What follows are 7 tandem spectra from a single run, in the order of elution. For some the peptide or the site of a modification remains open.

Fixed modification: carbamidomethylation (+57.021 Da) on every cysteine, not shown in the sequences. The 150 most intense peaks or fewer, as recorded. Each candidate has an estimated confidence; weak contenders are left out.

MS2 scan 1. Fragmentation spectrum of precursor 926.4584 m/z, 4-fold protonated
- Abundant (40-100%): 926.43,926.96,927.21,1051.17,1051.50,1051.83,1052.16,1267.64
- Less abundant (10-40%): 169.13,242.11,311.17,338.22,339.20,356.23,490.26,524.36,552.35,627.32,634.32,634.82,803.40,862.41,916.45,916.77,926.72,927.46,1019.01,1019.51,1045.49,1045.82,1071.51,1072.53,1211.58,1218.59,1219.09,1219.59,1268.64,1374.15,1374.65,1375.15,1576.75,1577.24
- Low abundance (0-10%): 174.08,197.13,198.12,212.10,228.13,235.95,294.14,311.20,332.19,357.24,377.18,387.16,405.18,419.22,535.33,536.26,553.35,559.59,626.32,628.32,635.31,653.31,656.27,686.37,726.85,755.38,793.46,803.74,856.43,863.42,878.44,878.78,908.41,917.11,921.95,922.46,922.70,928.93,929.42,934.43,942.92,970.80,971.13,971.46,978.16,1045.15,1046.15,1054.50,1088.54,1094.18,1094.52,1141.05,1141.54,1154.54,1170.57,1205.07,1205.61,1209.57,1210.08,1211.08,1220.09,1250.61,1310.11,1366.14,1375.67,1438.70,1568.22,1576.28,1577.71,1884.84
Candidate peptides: no peptide assigned
Observed mass: 3701.804 Da

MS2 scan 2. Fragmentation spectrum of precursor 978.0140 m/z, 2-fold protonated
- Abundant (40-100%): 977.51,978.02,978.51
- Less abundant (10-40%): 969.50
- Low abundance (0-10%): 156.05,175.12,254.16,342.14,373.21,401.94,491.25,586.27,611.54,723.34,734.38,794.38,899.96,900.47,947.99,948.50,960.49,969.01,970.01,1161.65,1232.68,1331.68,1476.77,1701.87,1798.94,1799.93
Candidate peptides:
1. RPPENEAPPVPFLHAQR (prob. 90%)
Monoisotopic mass: 1954.0173 Da; Backbone bonds with an ion: 6 of 16; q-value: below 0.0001; Taxon: Homo sapiens; Observed mass: 1954.013 Da
Matched peaks: 175.12 -> y1 | 254.16 -> b2 | 723.34 -> b6 | 794.38 -> b7 | 899.96 -> y16^2+ | 900.47 -> y16^2+ iso1 | 969.01 -> precursor-H2O^2+ | 969.50 -> precursor-NH3^2+ | 970.01 -> precursor-NH3^2+ iso1 | 978.02 -> precursor^2+ | 978.51 -> precursor^2+ iso1 | 1161.65 -> y10 | 1232.68 -> y11 | 1331.68 -> b12 | 1701.87 -> y15

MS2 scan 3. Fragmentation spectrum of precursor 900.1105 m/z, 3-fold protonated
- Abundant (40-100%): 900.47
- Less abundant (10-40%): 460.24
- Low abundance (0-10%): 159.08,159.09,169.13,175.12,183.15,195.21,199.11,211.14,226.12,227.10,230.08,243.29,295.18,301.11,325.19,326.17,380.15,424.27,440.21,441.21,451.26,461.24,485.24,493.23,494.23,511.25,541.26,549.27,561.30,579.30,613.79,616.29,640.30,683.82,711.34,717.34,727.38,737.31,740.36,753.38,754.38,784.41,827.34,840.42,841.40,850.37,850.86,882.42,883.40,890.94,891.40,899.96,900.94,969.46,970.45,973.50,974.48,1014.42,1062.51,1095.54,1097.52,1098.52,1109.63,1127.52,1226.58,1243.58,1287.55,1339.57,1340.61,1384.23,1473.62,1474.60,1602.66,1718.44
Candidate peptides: none found
Observed mass: 2697.310 Da

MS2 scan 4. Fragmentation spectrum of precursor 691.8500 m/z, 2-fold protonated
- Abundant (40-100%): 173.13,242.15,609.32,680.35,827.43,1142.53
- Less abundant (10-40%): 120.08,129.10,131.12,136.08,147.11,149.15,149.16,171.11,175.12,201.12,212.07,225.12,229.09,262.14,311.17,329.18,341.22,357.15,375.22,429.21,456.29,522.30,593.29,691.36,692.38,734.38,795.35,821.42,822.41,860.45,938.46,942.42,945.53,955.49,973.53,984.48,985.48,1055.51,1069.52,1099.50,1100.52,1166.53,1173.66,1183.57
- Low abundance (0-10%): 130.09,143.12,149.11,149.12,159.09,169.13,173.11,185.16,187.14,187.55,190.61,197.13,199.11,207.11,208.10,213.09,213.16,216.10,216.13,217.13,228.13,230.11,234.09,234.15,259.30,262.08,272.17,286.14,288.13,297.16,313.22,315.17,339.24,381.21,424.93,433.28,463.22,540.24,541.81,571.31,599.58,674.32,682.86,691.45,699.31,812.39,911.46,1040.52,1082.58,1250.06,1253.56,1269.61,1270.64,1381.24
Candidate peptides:
1. LGLDYSYDLAPR (prob. 90%)
Monoisotopic mass: 1381.6878 Da; Backbone bonds with an ion: 10 of 11; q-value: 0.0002; Taxon: Homo sapiens; Observed mass: 1381.685 Da
Matched peaks: 136.08 -> imm. Y | 143.12 -> a2 | 171.11 -> b2 | 175.12 -> y1 | 272.17 -> y2 | 381.21 -> b4-H2O | 456.29 -> y4 | 571.31 -> y5 | 734.38 -> y6 | 812.39 -> b7 | 821.42 -> y7 | 984.48 -> y8 | 985.48 -> y8 iso1 | 1099.50 -> y9 | 1269.61 -> y11
Further peaks fit a co-eluting peptide: LQSLFDSPDFSK, 2+, precursor 692.34. Ions: 147.11 -> y1 | 234.15 -> y2 | 242.15 -> b2 | 329.18 -> b3 | 593.29 -> y5 | 795.35 -> y7 | 942.42 -> y8 | 1055.51 -> y9 | 1142.53 -> y10

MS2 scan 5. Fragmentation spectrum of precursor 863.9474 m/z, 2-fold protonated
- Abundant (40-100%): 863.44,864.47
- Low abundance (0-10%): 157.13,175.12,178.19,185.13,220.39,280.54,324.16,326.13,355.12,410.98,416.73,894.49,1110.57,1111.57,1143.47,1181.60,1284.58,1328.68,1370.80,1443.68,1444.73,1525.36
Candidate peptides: none found
Observed mass: 1725.880 Da

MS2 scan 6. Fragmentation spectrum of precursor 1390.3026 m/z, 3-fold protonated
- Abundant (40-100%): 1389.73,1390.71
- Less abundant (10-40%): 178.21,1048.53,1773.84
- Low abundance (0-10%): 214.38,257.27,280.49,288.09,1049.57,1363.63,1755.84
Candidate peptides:
1. WSSSAAAVAVQQCHENDSPQLEPLEAEGEPFPDATTTAK (prob. 60%)
Observed mass: 4167.886 Da
Matched peaks: 1048.53 -> y10 | 1363.63 -> y13 | 1755.84 -> y17-H2O | 1773.84 -> y17

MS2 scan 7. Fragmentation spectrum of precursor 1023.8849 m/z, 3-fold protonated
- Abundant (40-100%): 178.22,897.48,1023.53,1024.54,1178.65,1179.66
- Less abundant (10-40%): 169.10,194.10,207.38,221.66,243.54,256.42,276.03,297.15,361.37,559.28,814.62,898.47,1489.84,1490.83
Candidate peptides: not identified
Observed mass: 3068.633 Da

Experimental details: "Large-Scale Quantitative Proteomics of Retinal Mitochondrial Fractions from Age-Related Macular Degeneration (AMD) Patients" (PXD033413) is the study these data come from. Biological source: Homo sapiens. Label-free quantitative proteomics of organelle (mitochondria)-enriched fractions of retinal pigment epithelium from human donor eyes, comparing donors without AMD (Minnesota Grading System stage 1) with donors with early AMD (stage 2). The aim is to find dysregulation of the RPE mitochondrial proteome during the transition from healthy aging to early AMD. Recorded for this sample: material: retinal pigment epithelium, organelle-enriched fraction; clinical group: no AMD (Minnesota Grading System stage 1). Digestion of the proteins employed trypsin. Spectra from Orbitrap Fusion Lumos.